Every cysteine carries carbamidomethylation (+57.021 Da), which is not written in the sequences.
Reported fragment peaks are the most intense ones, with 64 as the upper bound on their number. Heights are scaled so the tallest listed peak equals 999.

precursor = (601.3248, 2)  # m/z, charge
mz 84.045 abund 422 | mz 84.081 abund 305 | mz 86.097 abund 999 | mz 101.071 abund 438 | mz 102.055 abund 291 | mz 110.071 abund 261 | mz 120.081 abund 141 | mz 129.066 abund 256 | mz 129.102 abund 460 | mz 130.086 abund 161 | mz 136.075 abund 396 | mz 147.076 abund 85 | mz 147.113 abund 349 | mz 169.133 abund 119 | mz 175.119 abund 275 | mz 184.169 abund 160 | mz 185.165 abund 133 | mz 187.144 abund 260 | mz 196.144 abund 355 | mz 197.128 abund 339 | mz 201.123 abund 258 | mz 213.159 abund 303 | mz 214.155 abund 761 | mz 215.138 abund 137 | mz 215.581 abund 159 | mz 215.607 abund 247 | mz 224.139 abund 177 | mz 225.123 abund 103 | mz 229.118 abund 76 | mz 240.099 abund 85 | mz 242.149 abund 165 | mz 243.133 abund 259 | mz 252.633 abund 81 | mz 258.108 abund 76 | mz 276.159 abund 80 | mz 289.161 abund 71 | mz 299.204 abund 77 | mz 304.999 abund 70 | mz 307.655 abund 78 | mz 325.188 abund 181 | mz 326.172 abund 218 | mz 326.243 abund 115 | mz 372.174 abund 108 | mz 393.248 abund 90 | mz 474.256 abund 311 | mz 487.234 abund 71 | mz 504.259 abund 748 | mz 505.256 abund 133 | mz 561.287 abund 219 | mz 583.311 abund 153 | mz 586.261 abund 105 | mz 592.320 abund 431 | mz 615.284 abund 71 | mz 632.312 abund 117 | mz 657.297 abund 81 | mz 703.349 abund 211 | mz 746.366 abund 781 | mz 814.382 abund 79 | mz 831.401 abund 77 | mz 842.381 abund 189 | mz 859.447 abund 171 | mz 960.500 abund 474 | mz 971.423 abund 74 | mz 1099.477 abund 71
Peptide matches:
1. QITIGQSPTEK [confident, 99%]
Modified residues: none | Theoretical neutral mass: 1200.6350 Da | Bonds covered: 7 of 10 | Precursor neutral mass: 1200.635 Da | Order taken from the database: Q1-I2, G5-Q6, P8-T9
Ion assignments:
y1 147.113
y2 276.159
y4 474.256
y5 561.287
y7 746.366
y8 859.447
y9 960.500
b2 242.149
y1-H2O 129.102
y1-NH3 130.086
b2-H2O 224.139
b2-NH3 225.123
b3-H2O 325.188
b3-NH3 326.172
a1 101.071
a2 214.155
precursor-H2O++ 592.320
internal IT-CO 187.144
internal IT-H2O 197.128
internal IT 215.138
imm. E-H2O 84.045
imm. K-NH3 84.081
imm. L/I 86.097
imm. E 102.055

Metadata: enzyme=trypsin. Setup: Q Exactive HF-X, HCD.